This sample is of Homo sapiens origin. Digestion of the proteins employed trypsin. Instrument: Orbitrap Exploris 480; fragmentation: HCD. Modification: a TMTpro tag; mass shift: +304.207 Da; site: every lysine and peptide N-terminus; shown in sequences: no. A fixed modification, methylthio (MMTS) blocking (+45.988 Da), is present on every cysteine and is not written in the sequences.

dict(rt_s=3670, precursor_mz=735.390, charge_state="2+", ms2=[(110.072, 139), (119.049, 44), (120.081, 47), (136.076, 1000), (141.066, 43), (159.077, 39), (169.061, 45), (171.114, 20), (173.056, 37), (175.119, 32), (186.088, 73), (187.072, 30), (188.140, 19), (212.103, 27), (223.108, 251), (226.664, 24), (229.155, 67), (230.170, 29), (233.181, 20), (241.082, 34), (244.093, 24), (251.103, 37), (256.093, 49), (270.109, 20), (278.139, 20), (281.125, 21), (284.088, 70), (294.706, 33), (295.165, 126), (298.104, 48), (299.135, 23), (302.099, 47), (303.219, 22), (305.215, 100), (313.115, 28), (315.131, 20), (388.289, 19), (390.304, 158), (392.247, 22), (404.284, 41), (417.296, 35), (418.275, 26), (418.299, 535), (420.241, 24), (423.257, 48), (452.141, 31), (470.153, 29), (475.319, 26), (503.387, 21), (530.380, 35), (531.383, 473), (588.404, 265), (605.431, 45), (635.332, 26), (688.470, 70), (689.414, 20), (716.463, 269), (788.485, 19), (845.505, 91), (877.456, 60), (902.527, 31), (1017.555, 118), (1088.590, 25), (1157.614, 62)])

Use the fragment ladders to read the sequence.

Taking the precursor at m/z 735.390 with its charge of 2+, we get a neutral mass of 1468.765 Da.

The b ions, taken from the N-terminus, build up from a proton (1.007):
b1 418.299: +417.292 = L/I with the terminal +304.21
b2 531.383: +113.084 = L/I
b3 588.404: +57.021 = G
b4 716.463: +128.059 = Q
b5 845.505: +129.042 = E
b6 902.527: +57.022 = G
b7 1017.555: +115.028 = D
b8 1088.590: +71.035 = A
Interval from the last b ion to the full peptide (MH+ less H2O): 363.17 = a stretch of undetermined residues

Combined: LLGQEGDA[363.17]. These steps give only the mass of each gap. Mass does not tell L from I, so L stands for either.

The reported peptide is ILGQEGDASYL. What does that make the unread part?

The gap of 363.17 is SYL, calculated 363.179.
Peptide mass: 1468.773 Da (calculated).

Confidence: 99%
What each peak is: 136.076 = imm. Y; 141.066 = internal AS-H2O; 159.077 = internal AS; 169.061 = internal EG-H2O; 171.114 = internal LG; 173.056 = internal GD; 186.088 = internal GQ; 187.072 = internal EG; 223.108 = internal SY-CO; 244.093 = internal GDA; 251.103 = internal SY; 284.088 = internal EGD-H2O; 295.165 = y2+; 302.099 = internal EGD; 305.215 = whole tag; 315.131 = internal GQE; 390.304 = a1+; 418.299 = b1+; 503.387 = a2+; 531.383 = b2+; 588.404 = b3+; 688.470 = a4+; 716.463 = b4+; 845.505 = b5+; 902.527 = b6+; 1017.555 = b7+; 1088.590 = b8+; 1157.614 = b9-H2O+